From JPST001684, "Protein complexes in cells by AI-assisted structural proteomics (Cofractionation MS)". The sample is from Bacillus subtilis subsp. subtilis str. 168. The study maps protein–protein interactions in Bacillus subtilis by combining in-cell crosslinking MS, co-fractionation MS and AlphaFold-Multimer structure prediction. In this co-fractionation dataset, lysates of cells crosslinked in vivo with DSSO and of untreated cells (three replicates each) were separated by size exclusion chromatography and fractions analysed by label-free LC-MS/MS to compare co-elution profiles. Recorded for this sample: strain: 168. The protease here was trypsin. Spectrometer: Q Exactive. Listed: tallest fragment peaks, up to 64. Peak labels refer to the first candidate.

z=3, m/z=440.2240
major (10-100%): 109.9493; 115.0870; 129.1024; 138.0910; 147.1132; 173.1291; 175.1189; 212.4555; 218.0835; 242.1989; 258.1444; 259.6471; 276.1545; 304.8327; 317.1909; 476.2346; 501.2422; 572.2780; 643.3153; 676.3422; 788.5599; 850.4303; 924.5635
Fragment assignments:
ion	m/z
y1+	147.1132
y2+	276.1545
y4+	476.2346
y6+	676.3422
b4+	501.2422
b5+	572.2780
b6+	643.3153
y1-H2O+	129.1024
y2-H2O+	258.1444
Putative peptide: NRTEAASIAEEK, 0.99
Modifications: none
Formula: C53H91N17O22
Intensity explained: 48%
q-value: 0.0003
Source protein: Uncharacterized transcriptional regulatory protein YvfU (yvfU, O07019)
Observed mass: 1317.650 Da
Residues whose order the peaks leave open: N1-E4, S7-I8, A9-E10